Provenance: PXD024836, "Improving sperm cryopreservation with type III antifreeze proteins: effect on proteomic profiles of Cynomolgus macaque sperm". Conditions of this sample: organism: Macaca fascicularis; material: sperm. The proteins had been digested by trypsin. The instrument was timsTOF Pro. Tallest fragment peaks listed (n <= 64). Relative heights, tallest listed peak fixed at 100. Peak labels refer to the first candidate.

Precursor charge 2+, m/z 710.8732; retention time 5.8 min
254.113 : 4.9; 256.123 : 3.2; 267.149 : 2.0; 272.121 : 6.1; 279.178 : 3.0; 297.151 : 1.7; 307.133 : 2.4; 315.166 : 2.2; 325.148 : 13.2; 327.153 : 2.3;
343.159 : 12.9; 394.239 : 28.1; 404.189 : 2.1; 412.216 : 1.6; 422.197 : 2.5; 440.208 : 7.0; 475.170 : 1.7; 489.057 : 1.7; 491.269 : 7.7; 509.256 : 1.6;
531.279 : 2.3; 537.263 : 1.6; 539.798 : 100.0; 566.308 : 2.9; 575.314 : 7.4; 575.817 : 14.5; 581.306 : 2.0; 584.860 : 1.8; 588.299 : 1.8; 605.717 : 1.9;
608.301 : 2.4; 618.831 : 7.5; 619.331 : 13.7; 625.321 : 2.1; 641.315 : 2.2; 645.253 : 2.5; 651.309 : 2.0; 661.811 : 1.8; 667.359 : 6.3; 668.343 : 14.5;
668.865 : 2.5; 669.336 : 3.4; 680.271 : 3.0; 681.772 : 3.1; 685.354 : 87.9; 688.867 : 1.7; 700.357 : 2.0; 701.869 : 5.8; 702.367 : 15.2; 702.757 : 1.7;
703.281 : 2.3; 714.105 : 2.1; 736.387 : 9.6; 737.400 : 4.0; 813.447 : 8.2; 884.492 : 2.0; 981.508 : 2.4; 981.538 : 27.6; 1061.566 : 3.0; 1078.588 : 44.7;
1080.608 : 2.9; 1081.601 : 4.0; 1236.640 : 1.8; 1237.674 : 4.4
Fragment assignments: 588.30 y5; 685.35 y6; 813.45 y7; 884.49 y8; 981.54 y9; 491.27 y9++; 1078.59 y10; 539.80 y10++; 575.31 y11++; 1236.64 y12; 618.83 y12++; 667.36 y13++; 272.12 b3; 343.16 b4; 440.21 b5; 537.26 b6; 608.30 b7; 736.39 b8; 509.26 b11++; 668.34 y6-NH3; 1061.57 y10-NH3; 531.28 y10-NH3++; 566.31 y11-H2O++; 254.11 b3-H2O; 325.15 b4-H2O; 422.20 b5-H2O; 315.17 a4; 412.22 a5; 701.87 parent-H2O++; 702.37 parent-NH3++; 394.24 internal PPAK
Match: SPSAPPAKPPSTQR
Estimated probability: 99%
Formula: C61H101N19O20 | Calculated monoisotopic mass: 1419.7470 Da | Mass error: -10.7 ppm | Matched intensity: 81% | Bonds covered: 10 of 13 | Measured neutral mass: 1419.732 Da | Specificity: one end was not made by the enzyme